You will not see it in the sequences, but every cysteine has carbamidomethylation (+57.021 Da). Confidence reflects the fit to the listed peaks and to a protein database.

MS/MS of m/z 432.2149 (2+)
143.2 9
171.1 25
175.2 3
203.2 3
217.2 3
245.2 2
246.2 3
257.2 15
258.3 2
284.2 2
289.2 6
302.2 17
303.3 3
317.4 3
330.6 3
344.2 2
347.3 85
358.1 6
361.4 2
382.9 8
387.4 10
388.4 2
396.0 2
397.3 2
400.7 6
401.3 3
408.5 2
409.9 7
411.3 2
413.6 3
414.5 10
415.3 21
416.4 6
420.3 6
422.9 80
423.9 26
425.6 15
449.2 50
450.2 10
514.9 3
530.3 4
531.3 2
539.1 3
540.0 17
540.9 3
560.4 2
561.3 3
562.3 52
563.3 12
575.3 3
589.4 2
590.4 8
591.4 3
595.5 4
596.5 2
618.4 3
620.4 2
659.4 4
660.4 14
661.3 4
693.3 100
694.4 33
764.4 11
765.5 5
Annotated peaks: 175.2 is y1 +R | 289.2 is y2 +N | 449.2 is y3 +C | 562.3 is y4 +L | 693.3 is y5 +M | 347.3 is y5++ | 764.4 is y6 +A | 171.1 is b2 +VA | 302.2 is b3 +M | 415.3 is b4 +L | 575.3 is b5 +C | 284.2 is b3-H2O | 397.3 is b4-H2O | 143.2 is a2 | 422.9 is parent-H2O++ | 416.4 is b4 iso1 | 450.2 is y3 iso1 | 563.3 is y4 iso1 | 694.4 is y5 iso1 | 765.5 is y6 iso1
Rank 1: VAMLCNR
Match confidence: near certain, 99%
Other contenders: none in contention
Modified residues: only the fixed ones
Chemical formula: C34H62N12O10S2
Cleavages seen: 6 of 6
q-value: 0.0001
Neutral mass: 862.415 Da
Order taken from the database: none

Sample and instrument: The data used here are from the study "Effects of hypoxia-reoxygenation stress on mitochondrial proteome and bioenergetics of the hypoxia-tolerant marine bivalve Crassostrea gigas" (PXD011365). Sample source (organism): Magallana gigas. Sample details: material: gill mitochondria; extract: phosphoprotein-enriched mitochondrial proteins. The protease here was trypsin. The fragment scans are low resolution (about ±0.5 m/z).